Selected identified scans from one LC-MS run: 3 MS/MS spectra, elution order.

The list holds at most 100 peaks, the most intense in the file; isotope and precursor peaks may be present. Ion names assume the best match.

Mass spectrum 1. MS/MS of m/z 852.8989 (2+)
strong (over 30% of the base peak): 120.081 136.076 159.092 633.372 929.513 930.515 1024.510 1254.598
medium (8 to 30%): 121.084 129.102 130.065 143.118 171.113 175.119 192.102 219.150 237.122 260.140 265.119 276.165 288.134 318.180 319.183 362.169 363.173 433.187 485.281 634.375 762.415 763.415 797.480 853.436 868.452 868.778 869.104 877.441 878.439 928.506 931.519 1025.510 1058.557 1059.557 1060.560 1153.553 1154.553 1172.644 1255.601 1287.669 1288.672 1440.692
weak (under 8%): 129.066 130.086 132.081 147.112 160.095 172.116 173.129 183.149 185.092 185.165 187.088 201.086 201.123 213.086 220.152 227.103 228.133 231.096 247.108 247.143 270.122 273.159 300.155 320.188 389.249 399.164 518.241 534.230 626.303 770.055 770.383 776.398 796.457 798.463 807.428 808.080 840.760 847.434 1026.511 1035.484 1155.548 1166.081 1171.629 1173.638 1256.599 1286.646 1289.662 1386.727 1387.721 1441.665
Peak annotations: y1 at 175.119, y2 at 276.165, y3 at 389.249, y5 at 633.372, y6 at 762.415, y7 at 877.441, y8 at 1024.510, y9 at 1153.553, y10 at 1254.598, y11 at 1440.692, b2 at 265.119, b2-H2O at 247.108, b3-H2O at 433.187, b4-H2O at 534.230, a2 at 237.122, internal-TE-H2O at 213.086, internal-EP at 227.103, internal-TE at 231.096, internal-TW-CO at 260.140, internal-TW-H2O at 270.122, internal-TW at 288.134, Imm-F at 120.081, Imm-Y at 136.076, Imm-W at 159.092, Imm-F M+1 at 121.084, Imm-W M+1 at 160.095, y5 M+1 at 634.375, y6 M+1 at 763.415, y7 M+1 at 878.439, y8 M+1 at 1025.510, y8 M+2 at 1026.511, y9 M+1 at 1154.553, y9 M+2 at 1155.548, y10 M+1 at 1255.601, y10 M+2 at 1256.599
Possible identities:
1. YTWTEFDEPFLTR [0.99]

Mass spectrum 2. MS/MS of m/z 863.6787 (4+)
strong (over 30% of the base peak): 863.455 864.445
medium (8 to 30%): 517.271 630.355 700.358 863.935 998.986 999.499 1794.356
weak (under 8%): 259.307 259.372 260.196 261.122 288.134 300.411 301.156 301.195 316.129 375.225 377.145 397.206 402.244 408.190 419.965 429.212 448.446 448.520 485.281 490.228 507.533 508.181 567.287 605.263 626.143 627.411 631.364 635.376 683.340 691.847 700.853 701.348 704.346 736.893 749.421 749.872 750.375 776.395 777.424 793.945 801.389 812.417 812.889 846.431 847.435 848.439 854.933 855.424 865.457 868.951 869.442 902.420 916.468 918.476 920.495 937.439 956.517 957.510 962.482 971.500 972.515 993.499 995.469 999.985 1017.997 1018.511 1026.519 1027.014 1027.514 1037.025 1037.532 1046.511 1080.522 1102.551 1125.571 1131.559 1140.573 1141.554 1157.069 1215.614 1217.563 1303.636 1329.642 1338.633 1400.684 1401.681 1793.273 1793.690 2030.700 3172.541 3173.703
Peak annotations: y3 at 402.244, y4 at 517.271, y5 at 630.355, y6 at 777.424, y8 at 993.499, y9 at 1140.573, y10 at 1303.636, y11 at 1400.684, b2 at 316.129, b3 at 429.212, b17^2 at 1026.519, y11-H2O^2 at 691.847, b17-NH3^2 at 1017.997, a2 at 288.134, internal-PYF at 408.190, internal-FIN[Deamidated]N at 490.228, y5 M+1 at 631.364, b17^2 M+1 at 1027.014, b17^2 M+2 at 1027.514, y11 M+1 at 1401.681
Possible identities:
1. WELLQQVDTSTRTHNLEPYFESFIN[Deamidated]NLR [0.90]

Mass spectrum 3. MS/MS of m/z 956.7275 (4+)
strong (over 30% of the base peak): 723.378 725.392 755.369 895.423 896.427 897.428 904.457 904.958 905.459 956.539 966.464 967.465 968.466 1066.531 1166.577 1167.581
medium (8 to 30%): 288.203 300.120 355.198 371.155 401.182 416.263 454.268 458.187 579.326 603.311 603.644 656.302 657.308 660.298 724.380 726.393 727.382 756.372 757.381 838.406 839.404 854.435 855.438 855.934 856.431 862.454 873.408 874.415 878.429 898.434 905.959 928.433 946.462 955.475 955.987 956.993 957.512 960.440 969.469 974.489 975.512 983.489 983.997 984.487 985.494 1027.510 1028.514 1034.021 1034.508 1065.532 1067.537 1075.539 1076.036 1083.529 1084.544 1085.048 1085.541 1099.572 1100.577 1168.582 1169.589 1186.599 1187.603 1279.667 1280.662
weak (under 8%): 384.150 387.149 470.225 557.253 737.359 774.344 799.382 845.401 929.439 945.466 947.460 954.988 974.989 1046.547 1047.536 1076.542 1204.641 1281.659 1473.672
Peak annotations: y2 at 288.203, y7 at 725.392, y8 at 862.454, y12 at 1204.641, y17^2 at 904.457, y17^3 at 603.311, y18^2 at 954.988, y19^2 at 983.489, y20^2 at 1034.021, y21^2 at 1084.544, b10 at 1099.572, b11 at 1186.599, y18-NH3^2 at 946.462, y19-H2O^2 at 974.489, y21-H2O^2 at 1075.539, b7-H2O at 755.369, internal-PSD at 300.120, internal-PSDA at 371.155, internal-PNGD at 384.150, internal-SPSD at 387.149, internal-PSDAV at 470.225, internal-PNGDYL at 660.298, y17^3 M+1 at 603.644, y7 M+1 at 726.393, b7-H2O M+1 at 756.372, b7-H2O M+2 at 757.381, y17^2 M+1 at 904.958, y17^2 M+2 at 905.459, y17^2 M+3 at 905.959, y19-H2O^2 M+1 at 974.989, y19^2 M+1 at 983.997, y21-H2O^2 M+1 at 1076.036, y21-H2O^2 M+2 at 1076.542, y21^2 M+1 at 1085.048, y21^2 M+2 at 1085.541, b10 M+1 at 1100.577, b11 M+1 at 1187.603
Possible identities:
1. LLPNGDYLNVSPSDAVTTGTPPDFFSAALHPGGEPLR at M+1 [0.90]

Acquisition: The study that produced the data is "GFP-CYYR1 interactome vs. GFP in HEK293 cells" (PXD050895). Organism(s): Homo sapiens. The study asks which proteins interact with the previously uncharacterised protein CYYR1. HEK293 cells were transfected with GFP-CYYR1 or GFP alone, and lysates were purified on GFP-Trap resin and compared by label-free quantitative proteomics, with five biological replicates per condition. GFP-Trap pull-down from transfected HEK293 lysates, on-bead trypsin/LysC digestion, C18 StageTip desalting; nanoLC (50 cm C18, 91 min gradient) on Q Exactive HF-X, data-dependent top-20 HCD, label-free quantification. Protease used: trypsin. Which instrument and fragmentation? Q Exactive HF-X and HCD.